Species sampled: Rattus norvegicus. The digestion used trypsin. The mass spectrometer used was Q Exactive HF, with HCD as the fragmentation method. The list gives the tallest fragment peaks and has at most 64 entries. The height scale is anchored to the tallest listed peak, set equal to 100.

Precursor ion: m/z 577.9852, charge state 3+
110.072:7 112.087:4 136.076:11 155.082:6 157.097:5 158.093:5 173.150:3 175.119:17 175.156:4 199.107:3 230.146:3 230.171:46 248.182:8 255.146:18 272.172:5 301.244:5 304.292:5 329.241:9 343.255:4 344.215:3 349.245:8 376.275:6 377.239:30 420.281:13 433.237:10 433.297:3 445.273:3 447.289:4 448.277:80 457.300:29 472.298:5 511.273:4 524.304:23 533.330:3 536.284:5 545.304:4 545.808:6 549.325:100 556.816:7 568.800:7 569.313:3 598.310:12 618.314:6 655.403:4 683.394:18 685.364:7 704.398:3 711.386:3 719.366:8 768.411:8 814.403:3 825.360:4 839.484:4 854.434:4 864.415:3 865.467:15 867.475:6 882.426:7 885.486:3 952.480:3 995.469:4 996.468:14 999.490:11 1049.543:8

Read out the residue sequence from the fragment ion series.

A neutral mass of 1730.934 Da follows from the precursor at m/z 577.9852 with charge 3+.

Starting from water plus a proton (19.018), the y series reads from the C-terminus:
y1 175.119: +156.101 = R
y(n) 511.273: +336.154 = a stretch of undetermined residues
y(n) 598.310: +87.037 = S
y(n) 711.386: +113.076 = L/I
y(n) 768.411: +57.025 = G
y(n) 865.467: +97.056 = P
y(n) 952.480: +87.013 = S
y(n) 1049.543: +97.063 = P
Remainder from the last y ion to MH+: 682.40 = a stretch of undetermined residues

With a proton (1.007) as the starting point, the b ladder from the N-terminus reads:
b1 329.241: +328.234 = V with the terminal +229.16
b2 457.300: +128.059 = Q
b4 683.394: +226.094 = possibly E + P
b6 867.475: +184.081 = possibly P + S

Result: (+229.16)-VQ[226.094]PSPGLS[336.154]R, incomplete where a mass is shown. Any L could be I.

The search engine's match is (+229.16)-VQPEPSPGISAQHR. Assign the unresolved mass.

Gap 226.094 -> PE (226.095)
Gap 336.154 -> AQH (336.155)
The peptide's calculated mass is 1730.927 Da.

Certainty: 0.99
What each peak is: {"y1": 175.119, "y4": 511.273, "y5": 598.310, "y6": 711.386, "y7": 768.411, "y8": 865.467, "y8^2+": 433.237, "y9": 952.480, "y10": 1049.543, "b1": 329.241, "b2": 457.300, "b4": 683.394, "b6": 867.475, "y1-NH3": 158.093, "a1": 301.244, "a4": 655.403, "a6": 839.484, "imm H": 110.072, "imm R-NH3": 112.087, "intact tag": 230.171}
Likely also present: (+229.16)-VC(+57.02)ETYPR, 2+, precursor 577.30. Ions: y2 272.172, y4 536.284, b3 618.314, b4 719.366, y6 825.360, b5 882.426